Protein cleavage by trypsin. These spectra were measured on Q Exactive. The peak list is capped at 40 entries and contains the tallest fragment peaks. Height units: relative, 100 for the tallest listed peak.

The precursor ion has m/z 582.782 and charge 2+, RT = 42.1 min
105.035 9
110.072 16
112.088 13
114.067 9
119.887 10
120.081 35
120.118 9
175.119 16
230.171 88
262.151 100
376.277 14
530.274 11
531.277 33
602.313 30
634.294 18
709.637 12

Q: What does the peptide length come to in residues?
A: It contains 7 residues.

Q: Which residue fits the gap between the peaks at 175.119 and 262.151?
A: Observed difference: 87.032. Matching residue: serine (S). Residue mass: 87.032.

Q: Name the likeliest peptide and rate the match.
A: [TMT6plex]-WDAWDSR [confident, 98%]

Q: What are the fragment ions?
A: 112.088 imm. R-NH3, 175.119 y1, 230.171 whole tag, 262.151 y2, 531.277 b2, 602.313 b3, 634.294 y5